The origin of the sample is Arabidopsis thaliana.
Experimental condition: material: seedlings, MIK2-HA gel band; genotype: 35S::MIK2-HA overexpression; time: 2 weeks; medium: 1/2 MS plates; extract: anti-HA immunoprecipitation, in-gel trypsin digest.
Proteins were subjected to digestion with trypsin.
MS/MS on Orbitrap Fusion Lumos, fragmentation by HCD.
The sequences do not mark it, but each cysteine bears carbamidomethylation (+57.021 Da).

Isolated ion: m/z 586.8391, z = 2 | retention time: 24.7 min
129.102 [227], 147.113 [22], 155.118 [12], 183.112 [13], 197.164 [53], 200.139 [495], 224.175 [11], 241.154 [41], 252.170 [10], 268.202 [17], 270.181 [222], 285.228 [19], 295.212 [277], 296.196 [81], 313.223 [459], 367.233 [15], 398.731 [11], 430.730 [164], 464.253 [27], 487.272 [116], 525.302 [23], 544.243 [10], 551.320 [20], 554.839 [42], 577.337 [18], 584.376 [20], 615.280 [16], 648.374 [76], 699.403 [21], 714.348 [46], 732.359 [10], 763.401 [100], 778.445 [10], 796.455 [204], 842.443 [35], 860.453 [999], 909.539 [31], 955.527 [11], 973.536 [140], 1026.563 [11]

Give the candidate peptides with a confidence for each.
1. AKLPN[+0.9840]AIM[+15.9949]AVK (99%)

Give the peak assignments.
  129.102 y1-H2O
  147.113 y1
  183.112 b2-NH3
  200.139 b2
  285.228 a3
  295.212 b3-H2O
  296.196 b3-NH3
  313.223 b3
  398.731 y8-CH4SO++
  430.730 y8++
  464.253 y4
  487.272 y9++
  525.302 b5
  544.243 internal-PN[+0.9840]AIM[+15.9949]
  551.320 y10++
  554.839 precursor-CH4SO++
  577.337 y5
  584.376 y6-CH4SO
  615.280 internal-PN[+0.9840]AIM[+15.9949]A
  648.374 y6
  699.403 y7-CH4SO
  763.401 y7
  796.455 y8-CH4SO
  860.453 y8
  909.539 y9-CH4SO
  973.536 y9
  1026.563 b10